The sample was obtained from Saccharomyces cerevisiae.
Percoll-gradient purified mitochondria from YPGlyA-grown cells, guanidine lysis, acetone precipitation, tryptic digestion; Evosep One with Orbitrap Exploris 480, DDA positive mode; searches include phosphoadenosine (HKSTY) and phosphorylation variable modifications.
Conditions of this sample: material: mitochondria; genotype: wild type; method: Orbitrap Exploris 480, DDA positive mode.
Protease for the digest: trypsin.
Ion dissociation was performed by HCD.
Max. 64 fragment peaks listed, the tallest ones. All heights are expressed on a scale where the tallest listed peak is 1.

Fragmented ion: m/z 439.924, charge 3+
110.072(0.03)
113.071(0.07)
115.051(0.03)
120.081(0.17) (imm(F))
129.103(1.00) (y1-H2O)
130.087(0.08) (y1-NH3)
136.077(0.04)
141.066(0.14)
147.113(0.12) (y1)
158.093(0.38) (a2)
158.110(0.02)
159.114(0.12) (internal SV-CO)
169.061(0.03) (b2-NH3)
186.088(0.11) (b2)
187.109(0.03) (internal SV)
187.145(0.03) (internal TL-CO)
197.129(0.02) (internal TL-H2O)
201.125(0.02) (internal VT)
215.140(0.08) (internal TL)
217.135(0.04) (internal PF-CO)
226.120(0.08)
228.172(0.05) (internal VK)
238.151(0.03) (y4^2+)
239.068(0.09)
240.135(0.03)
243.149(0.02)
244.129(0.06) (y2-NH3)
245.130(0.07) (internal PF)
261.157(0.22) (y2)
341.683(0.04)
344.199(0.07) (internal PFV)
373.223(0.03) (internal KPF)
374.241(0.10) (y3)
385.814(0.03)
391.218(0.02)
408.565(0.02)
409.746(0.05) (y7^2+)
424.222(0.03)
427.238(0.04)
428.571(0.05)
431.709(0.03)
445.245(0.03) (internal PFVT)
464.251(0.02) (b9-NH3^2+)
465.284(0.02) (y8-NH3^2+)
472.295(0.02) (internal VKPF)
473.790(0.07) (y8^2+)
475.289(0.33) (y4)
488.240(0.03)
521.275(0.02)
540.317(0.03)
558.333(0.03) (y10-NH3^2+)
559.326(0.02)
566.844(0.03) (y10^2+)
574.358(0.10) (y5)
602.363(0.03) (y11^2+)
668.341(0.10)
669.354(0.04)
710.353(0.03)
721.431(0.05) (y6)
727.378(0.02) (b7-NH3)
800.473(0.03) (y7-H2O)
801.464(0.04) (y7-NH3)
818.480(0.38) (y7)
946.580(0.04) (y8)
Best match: NASVKPFVTLNK
Confidence: firm
Mods: none; Calculated mass: 1316.7452 Da; Share of listed intensity explained: 80%; Backbone bonds with an ion: 10 of 11; Neutral mass: 1316.750 Da; Residues the ladder does not order: S3-V4